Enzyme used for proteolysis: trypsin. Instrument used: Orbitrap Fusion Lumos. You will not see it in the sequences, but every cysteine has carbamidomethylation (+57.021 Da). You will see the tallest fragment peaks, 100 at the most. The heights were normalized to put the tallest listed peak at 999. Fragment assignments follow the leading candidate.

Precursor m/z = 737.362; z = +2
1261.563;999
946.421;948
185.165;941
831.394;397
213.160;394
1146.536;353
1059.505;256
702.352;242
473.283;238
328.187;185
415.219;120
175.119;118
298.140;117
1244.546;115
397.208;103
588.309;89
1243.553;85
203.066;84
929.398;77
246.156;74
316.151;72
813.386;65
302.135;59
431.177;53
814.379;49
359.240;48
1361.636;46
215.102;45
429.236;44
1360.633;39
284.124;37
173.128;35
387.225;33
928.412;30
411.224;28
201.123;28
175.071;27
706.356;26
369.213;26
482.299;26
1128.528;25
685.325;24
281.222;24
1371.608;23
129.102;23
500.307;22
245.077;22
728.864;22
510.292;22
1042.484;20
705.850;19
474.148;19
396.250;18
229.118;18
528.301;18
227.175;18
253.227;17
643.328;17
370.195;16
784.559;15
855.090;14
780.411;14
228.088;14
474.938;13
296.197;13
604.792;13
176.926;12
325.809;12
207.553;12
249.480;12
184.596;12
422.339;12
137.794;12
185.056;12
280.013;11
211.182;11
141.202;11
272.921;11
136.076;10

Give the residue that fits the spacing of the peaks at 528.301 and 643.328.
Subtraction gives 115.027, which matches the residue mass of aspartate (D) (115.027).

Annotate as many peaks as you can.
internal-SL-CO (173.128) | internal-DS-CO (175.071) | y1+ (175.119) | internal-DS-H2O (185.056) | a2+ (185.165) | internal-SL (201.123) | internal-DS (203.066) | b2+ (213.160) | internal-VD (215.102) | internal-LD (229.118) | internal-DE (245.077) | y2+ (246.156) | internal-VDS-H2O (284.124) | internal-DSL-H2O (298.140) | internal-VDS (302.135) | internal-DSL (316.151) | b3+ (328.187) | y3+ (359.240) | a4+ (387.225) | b4-H2O+ (397.208) | b4+ (415.219) | internal-DSLD (431.177) | y4+ (473.283) | internal-DEND (474.148) | a5+ (500.307) | b5-H2O+ (510.292) | b5+ (528.301) | y5+ (588.309) | b6+ (643.328) | y6-NH3+ (685.325) | y6+ (702.352) | y7-H2O+ (813.386) | y7+ (831.394) | y8-H2O+ (928.412) | y8-NH3+ (929.398) | y8+ (946.421) | y9-NH3+ (1042.484) | y9+ (1059.505) | y10-H2O+ (1128.528) | y10+ (1146.536) | y11-H2O+ (1243.553) | y11-NH3+ (1244.546) | y11+ (1261.563) | y12+ (1360.633) | y12+ isotope (1361.636)

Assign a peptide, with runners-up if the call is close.
LVDSLDENDNLAR
Conf.: high, 99%

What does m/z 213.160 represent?
m/z 213.160, ion b2+, the first 2 residues (LV), charge 1+.

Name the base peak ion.
The peak at m/z 1261.563 is y11+: the last 11 residues (DSLDENDNLAR), charge 1+.

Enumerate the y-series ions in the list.
y1, y2, y3, y4, y5, y6, y7, y8, y9, y10, y11 and y12.